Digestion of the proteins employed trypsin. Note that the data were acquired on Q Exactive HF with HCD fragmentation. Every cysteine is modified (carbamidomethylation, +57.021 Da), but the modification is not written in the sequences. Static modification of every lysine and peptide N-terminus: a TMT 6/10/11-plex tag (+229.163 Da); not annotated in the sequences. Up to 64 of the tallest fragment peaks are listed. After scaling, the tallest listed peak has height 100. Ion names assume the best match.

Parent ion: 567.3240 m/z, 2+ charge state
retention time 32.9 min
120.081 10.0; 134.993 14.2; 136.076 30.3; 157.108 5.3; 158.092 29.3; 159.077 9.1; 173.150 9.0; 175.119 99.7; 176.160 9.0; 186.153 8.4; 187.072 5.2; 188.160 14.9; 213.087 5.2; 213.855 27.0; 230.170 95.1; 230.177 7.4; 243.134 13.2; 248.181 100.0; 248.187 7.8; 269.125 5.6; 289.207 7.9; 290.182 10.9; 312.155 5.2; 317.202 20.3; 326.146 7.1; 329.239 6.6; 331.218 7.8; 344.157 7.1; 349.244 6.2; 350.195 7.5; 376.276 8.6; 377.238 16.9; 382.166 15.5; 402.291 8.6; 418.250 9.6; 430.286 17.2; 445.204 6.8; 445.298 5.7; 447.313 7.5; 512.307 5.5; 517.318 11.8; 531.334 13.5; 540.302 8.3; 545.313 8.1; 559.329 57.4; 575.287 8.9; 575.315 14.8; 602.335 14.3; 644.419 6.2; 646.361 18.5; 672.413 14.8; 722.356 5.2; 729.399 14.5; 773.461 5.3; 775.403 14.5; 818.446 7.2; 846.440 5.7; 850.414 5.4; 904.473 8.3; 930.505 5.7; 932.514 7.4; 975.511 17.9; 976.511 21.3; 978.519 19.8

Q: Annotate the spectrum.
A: {"175.12": "y1+ +R", "575.32": "y5+", "317.20": "b1+ +S", "430.29": "b2+ +L", "559.33": "b3+ +E", "672.41": "b4+ +I", "773.46": "b5+ +T", "157.11": "y1-H2O+", "158.09": "y1-NH3+", "344.16": "y3-NH3+", "445.20": "y4-NH3+", "289.21": "a1+", "402.29": "a2+", "531.33": "a3+", "644.42": "a4+", "230.17": "tag ion"}

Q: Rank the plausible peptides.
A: SLEITGER (prob. 99%)

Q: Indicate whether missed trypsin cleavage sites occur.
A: The peptide contains none.

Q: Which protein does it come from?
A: Zinc finger CCCH domain-containing protein 13 (Zc3h13, E9Q784), residues 1305 to 1312.

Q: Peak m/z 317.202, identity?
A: The peak at m/z 317.202 is the ion b1+, which here means the first residue (S), charge 1+.